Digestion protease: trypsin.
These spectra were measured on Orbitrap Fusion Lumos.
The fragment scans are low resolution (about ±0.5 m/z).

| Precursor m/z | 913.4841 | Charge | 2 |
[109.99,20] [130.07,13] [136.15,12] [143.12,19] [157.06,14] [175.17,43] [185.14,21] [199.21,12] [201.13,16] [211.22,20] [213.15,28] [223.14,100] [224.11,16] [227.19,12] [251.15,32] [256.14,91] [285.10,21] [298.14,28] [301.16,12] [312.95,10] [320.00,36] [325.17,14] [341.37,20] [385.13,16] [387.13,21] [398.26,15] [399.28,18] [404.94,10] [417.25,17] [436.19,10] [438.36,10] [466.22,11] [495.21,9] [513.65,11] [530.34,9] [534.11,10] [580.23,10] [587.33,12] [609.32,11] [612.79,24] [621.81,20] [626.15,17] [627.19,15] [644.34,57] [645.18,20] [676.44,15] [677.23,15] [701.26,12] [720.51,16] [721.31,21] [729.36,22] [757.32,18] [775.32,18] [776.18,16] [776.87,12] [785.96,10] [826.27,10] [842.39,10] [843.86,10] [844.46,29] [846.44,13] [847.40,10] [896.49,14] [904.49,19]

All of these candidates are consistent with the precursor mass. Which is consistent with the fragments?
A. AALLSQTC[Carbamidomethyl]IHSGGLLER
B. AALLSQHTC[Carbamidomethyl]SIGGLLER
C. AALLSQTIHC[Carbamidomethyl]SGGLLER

The answer is B. Ion matches (b and y): 12 for A, 15 for B and 12 for C.

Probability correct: 99%
Peak assignments: 109.99 is imm. H, 143.12 is b2, 157.06 is y1-H2O, 175.17 is y1, 256.14 is b3, 417.25 is y3, 438.36 is b5-H2O, 530.34 is y4, 587.33 is y5, 621.81 is y11++, 644.34 is y6, 645.18 is y6 iso1, 721.31 is b7, 729.36 is y13++, 757.32 is y7, 785.96 is y14++, 844.46 is y8, 904.49 is prec-H2O++